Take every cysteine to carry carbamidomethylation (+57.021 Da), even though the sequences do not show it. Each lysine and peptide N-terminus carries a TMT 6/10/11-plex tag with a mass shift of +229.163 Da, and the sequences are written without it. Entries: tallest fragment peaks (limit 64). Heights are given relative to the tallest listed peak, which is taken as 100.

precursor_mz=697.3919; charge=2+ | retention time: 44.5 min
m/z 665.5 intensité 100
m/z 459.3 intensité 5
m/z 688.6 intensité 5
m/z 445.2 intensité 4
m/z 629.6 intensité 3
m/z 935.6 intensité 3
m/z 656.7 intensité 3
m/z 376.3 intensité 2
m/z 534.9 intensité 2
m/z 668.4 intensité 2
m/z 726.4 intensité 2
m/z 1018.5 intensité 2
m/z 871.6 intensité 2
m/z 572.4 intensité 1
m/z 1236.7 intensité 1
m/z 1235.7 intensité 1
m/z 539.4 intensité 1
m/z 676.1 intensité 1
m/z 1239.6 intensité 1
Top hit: NDLEM(+15.99)GIK
P(correct): 90%
Also possible: none found
Modified residues: oxidation on M5; Chemical formula: C54[13C]8H106N12[15N]2O19S; Theoretical neutral mass: 1392.7688 Da; Backbone bonds with an ion: 2 of 7; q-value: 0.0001; Organism: Homo sapiens; Precursor neutral mass: 1392.769 Da
Peak labels:
m/z 665.5 intensité 100 = unassigned
m/z 459.3 intensité 5 = b2
m/z 688.6 intensité 5 = p-H2O^2+
m/z 445.2 intensité 4 = unassigned
m/z 629.6 intensité 3 = unassigned
m/z 935.6 intensité 3 = y6
m/z 656.7 intensité 3 = unassigned
m/z 376.3 intensité 2 = y1
m/z 534.9 intensité 2 = unassigned
m/z 668.4 intensité 2 = unassigned
m/z 726.4 intensité 2 = unassigned
m/z 1018.5 intensité 2 = b7
m/z 871.6 intensité 2 = unassigned
m/z 572.4 intensité 1 = unassigned
m/z 1236.7 intensité 1 = unassigned
m/z 1235.7 intensité 1 = unassigned
m/z 539.4 intensité 1 = unassigned
m/z 676.1 intensité 1 = unassigned
m/z 1239.6 intensité 1 = unassigned

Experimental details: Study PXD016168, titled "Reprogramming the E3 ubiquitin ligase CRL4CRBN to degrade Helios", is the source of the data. Source species: Homo sapiens. Digestion: trypsin. The fragmentation method was CID, and the measurements were made on Orbitrap Fusion Lumos. Fragment tolerance: 0.5 m/z.